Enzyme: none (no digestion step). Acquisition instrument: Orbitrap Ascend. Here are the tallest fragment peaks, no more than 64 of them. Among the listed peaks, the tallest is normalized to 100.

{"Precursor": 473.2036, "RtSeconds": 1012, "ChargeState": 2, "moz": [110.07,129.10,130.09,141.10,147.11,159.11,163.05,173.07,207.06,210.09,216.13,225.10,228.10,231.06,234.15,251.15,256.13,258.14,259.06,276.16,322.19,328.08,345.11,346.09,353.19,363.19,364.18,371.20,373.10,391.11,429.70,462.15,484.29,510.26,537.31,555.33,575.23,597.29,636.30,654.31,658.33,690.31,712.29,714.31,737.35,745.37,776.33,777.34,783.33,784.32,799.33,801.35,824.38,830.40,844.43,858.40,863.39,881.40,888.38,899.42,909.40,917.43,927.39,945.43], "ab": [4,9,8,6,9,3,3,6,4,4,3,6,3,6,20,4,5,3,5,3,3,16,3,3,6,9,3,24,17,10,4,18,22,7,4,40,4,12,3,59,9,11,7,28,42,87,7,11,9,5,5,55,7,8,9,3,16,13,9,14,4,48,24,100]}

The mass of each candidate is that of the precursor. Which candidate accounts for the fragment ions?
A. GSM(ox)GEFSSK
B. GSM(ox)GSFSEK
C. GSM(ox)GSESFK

Best fit: B
Compare the matched b and y ions: 6 for A, 8 for B and 6 for C.

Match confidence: almost certain
Fragment ions:
129.10	y1-H2O
130.09	y1-NH3
147.11	y1
228.10	b3-CH4SO
258.14	y2-H2O
276.16	y2
363.19	y3
510.26	y4
597.29	y5
636.30	y6-H2O
654.31	y6
737.35	y7-CH4SO
783.33	y7-H2O
784.32	y7-NH3
801.35	y7
824.38	y8-CH4SO
888.38	y8